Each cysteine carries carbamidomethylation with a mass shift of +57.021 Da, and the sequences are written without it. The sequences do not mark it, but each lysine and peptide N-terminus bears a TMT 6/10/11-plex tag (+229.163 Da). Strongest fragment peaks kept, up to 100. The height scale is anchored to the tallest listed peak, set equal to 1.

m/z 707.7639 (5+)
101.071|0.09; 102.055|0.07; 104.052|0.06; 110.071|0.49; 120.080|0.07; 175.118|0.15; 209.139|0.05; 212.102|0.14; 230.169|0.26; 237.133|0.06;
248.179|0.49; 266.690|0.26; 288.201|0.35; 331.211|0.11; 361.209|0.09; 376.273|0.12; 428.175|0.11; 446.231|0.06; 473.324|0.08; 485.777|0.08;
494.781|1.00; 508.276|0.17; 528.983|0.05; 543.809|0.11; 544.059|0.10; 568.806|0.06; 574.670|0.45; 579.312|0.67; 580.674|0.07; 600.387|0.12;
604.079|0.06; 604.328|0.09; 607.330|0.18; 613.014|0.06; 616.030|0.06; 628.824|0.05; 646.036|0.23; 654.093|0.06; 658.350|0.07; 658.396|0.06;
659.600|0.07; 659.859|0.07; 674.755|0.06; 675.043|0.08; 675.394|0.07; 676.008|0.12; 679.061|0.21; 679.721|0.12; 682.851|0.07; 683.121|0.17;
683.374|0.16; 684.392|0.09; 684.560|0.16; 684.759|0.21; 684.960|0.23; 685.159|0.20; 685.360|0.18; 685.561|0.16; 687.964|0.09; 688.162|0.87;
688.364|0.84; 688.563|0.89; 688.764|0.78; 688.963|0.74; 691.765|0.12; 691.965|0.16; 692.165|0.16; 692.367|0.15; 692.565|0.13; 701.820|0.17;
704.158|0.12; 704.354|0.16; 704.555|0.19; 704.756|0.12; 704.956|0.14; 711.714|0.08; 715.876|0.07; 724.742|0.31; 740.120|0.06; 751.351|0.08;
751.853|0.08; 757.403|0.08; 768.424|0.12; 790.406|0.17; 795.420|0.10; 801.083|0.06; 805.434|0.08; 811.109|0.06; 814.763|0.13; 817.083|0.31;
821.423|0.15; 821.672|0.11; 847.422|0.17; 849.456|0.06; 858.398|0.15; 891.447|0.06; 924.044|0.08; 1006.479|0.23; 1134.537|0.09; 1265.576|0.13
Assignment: MFAPNTDQMHVVDHLKGS[Phospho]PTEEKR
Probability: 95%
Could also be: MFAPNTDQMHVVDHLKGSPT[Phospho]EEKR [5%]
PTMs: phosphorylation on S18
Elemental formula: C142[13C]12H248N38[15N]3O47PS2
Mass error: +1.8 ppm
Cleavages seen: 15 of 23
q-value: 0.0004
From protein: Uncharacterized protein LOC569993 (zgc:162944, B0UYN4)
Position in protein: 39-62
Species: Danio rerio
Neutral mass: 3533.783 Da
Identified fragments for the leading candidate: 494.781 -> y(6)^2 | 688.563 -> precursor-H3PO4^5 iso2 | 688.162 -> precursor-H3PO4^5 | 688.364 -> precursor-H3PO4^5 iso1 | 688.764 -> precursor-H3PO4^5 iso3 | 579.312 -> b(3) | 110.071 -> immonium H | 230.169 -> intact tag | 266.690 -> y(2)^2 | 1006.479 -> b(7) | 704.555 -> precursor-NH3^5 iso1 | 607.330 -> y(11)^3 | 508.276 -> b(2) | 790.406 -> b(5) | 701.820 -> b(10)^2 | 704.354 -> precursor-NH3^5 | 858.398 -> b(13)^2 | 175.118 -> y(1) | 704.956 -> precursor-NH3^5 iso3 | 1265.576 -> b(9) | 704.756 -> precursor-NH3^5 iso2 | 704.158 -> precursor-H2O^5 | 428.175 -> PNTD internal | 331.211 -> y(3)^2 | 361.209 -> b(1) | 1134.537 -> b(8) | 101.071 -> immonium Q | 757.403 -> y(15)^3 | 711.714 -> y(14)^3 | 751.853 -> b(11)^2 iso1 | 751.351 -> b(11)^2 | 485.777 -> y(6)-H2O^2 | 120.080 -> immonium F | 102.055 -> immonium E | 658.350 -> b(4)-H2O | 104.052 -> immonium M | 891.447 -> b(6) | 801.083 -> y(16)^3

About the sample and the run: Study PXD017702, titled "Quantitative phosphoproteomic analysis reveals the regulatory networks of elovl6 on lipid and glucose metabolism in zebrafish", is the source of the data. The sample originates from Danio rerio. The sample: material: liver; extract: IMAC phosphopeptide enrichment; tmt mix: wild type and elovl6 knockout livers. Protein cleavage by trypsin. MS/MS on Q Exactive Plus, fragmentation by HCD.